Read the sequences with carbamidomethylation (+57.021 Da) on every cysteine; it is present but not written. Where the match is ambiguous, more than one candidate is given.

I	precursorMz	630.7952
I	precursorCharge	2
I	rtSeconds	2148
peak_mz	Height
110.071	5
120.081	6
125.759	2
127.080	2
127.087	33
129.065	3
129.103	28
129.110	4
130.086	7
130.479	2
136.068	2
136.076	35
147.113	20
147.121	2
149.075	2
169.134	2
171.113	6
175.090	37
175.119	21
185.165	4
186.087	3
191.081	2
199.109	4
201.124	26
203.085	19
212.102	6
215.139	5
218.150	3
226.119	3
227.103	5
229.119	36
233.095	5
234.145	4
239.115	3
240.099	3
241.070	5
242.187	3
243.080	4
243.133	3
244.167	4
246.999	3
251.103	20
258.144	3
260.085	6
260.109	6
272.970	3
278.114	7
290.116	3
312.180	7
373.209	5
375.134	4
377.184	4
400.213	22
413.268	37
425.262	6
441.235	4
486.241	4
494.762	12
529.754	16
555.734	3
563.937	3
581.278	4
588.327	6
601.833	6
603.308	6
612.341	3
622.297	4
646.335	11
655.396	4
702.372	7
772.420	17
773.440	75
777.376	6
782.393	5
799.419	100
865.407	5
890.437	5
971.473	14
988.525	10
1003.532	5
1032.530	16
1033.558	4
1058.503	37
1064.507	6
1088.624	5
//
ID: (ac)-CSTAPVETEPK (95%)
Monoisotopic mass: 1259.5704 Da
Matched intensity: 22%
Bond coverage: 6 of 10
Protein match: Autophagy-related protein 2 homolog B (ATG2B, Q96BY7)
Protein positions: 243-253
Observed mass: 1259.576 Da
Explained peaks: 147.113 y1, 244.167 y2, 373.209 y3, 603.308 y5, 702.372 y6, 799.419 y7, 400.213 y7++, 129.103 y1-H2O, 130.086 y1-NH3, 782.393 y7-NH3

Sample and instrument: Sample origin: Homo sapiens. Fragmentation: HCD.